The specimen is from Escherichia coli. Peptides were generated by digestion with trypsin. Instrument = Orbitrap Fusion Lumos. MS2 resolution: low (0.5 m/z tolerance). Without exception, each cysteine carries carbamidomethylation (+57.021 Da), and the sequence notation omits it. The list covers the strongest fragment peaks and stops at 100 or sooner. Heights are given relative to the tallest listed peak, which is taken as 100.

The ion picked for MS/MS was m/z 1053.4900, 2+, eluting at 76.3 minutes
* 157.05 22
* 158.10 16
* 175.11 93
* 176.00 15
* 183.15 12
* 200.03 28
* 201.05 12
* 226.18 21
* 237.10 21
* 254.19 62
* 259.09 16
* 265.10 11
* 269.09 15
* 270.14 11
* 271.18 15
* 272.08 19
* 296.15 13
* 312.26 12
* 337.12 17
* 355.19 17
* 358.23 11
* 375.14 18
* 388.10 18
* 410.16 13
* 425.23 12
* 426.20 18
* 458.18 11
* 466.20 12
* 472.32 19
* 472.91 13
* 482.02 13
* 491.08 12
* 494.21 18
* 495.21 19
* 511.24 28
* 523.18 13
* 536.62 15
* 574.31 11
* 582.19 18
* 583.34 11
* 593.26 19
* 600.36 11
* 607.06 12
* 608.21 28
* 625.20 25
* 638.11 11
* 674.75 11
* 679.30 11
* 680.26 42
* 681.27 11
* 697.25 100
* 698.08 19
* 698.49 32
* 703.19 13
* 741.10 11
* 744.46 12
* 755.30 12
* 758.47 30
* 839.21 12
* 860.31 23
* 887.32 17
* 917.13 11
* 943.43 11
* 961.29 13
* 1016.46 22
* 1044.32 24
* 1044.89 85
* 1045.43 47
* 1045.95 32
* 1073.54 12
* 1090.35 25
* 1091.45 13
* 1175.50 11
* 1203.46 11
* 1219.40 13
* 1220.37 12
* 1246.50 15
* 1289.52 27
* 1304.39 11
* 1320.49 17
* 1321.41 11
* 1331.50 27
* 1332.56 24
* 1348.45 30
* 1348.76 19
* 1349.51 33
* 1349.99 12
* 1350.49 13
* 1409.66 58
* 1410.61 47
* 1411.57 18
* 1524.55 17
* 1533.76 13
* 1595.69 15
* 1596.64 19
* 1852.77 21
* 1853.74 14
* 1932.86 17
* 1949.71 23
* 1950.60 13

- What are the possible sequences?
  RPGAEADYTEEEIAQAAER
Probability correct: 99%

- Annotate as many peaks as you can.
  697.25 b7, 175.11 y1, 254.19 b2, 1409.66 y12, 1045.43 prec-NH3^2+, 1410.61 y12 M+1, 680.26 b7-NH3, 758.47 y7, 1348.45 b12, 511.24 b5, 1331.50 b12-NH3, 1090.35 b10, 1332.56 b12-NH3 M+1, 1044.32 prec-H2O^2+, 860.31 b8, 1949.71 y18, 1016.46 y9, 157.05 y1-H2O, 237.10 b2-NH3, 226.18 a2, 1852.77 y17, 698.08 b7 M+1, 375.14 y3, 494.21 b5-NH3, 582.19 b6, 887.32 y8, 1932.86 y18-NH3, 1320.49 a12, 1524.55 y13, 1595.69 y14, 1246.50 y11, 1853.74 y17 M+1, 1219.40 b11, 1091.45 b10 M+1, 1950.60 y18 M+1, 961.29 b9, 1220.37 b11 M+1, 681.27 b7-NH3 M+1, 943.43 b9-H2O, 574.31 y5, 679.30 b7-H2O